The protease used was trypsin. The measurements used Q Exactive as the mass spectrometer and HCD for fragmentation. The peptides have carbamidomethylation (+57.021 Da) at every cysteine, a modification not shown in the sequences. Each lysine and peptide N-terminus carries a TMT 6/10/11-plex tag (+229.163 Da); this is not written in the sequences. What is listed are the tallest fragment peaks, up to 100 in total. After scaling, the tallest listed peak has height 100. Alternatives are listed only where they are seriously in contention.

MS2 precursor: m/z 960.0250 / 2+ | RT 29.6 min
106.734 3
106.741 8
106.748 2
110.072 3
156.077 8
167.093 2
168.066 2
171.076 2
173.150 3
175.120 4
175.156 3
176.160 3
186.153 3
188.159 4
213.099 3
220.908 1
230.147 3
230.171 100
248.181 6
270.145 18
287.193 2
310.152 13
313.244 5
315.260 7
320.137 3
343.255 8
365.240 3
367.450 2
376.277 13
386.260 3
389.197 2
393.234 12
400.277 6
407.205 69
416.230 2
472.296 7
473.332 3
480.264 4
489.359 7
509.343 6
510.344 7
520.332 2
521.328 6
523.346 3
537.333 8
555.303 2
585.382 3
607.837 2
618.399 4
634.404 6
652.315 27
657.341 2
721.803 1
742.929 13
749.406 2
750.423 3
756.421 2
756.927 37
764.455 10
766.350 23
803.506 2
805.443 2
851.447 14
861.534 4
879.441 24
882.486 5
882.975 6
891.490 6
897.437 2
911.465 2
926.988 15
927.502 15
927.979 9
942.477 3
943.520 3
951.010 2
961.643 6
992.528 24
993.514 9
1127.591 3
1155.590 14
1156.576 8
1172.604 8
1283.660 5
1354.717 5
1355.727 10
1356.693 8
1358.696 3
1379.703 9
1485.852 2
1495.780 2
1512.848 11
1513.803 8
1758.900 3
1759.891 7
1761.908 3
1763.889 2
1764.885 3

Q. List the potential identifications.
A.
* YSGDNIIYKPPGH	very high

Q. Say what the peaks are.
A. 156.077 -> y1; 213.099 -> y2; 310.152 -> y3; 407.205 -> y4; 764.455 -> y5; 393.234 -> b1; 480.264 -> b2; 652.315 -> b4; 766.350 -> b5; 879.441 -> b6; 992.528 -> b7; 1155.590 -> b8; 1512.848 -> b9; 756.927 -> b9^2; 882.486 -> b12^2; 365.240 -> a1; 851.447 -> a6; 1127.591 -> a8; 951.010 -> p-H2O^2; 110.072 -> imm. H; 230.171 -> whole tag

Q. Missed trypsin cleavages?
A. Missed sites: 0.

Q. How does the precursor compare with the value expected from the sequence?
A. The calculated m/z equals 960.0250; accordingly, the error equals 0.0 ppm.

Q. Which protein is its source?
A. Endoplasmic reticulum resident protein 44 (ERP44, Q9BS26), residues 204 to 216.

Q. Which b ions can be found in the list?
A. b1, b2, b4, b5, b6, b7, b8, b9 and b12.